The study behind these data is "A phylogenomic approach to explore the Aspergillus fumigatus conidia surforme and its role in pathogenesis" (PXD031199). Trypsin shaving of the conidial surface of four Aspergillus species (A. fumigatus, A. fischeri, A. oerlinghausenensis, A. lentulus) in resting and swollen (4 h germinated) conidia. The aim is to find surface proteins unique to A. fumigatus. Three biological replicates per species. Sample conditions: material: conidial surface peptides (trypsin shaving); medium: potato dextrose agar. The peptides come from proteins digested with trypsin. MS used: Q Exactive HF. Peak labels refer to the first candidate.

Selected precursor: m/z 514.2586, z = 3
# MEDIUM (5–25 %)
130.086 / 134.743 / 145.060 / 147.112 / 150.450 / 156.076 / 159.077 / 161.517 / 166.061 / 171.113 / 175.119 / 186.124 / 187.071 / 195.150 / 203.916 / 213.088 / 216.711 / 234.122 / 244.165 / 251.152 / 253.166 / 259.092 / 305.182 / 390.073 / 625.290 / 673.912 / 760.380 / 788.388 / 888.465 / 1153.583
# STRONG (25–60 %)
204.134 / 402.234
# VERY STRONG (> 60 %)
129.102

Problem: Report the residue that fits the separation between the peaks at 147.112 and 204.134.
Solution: The residue matching the gap of 57.022 is glycine (G), residue mass 57.021.

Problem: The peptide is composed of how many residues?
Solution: It contains 14 residues.

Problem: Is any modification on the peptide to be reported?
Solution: No, none.

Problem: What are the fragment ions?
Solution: 147.112 is y1, 204.134 is y2, 305.182 is y3, 402.234 is y4, 760.380 is y7, 145.060 is b2, 129.102 is y1-H2O, 130.086 is y1-NH3, 186.124 is y2-H2O

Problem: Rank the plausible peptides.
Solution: SGEELHKETQPTGK
Estimated confidence: very high, 99%
Other possibilities: none found

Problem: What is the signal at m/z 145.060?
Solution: The peak at m/z 145.060 comes from b2, that is, the first 2 residues (SG), charge 1+.

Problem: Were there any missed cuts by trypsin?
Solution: Yes, 1; the enzyme did not cut after K7.

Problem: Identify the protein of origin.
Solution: Uncharacterized protein (ALT_7913, A0AAN4TDQ0, Aspergillus lentulus), residues 110 to 123 (not unique: other genes encoding it, 1).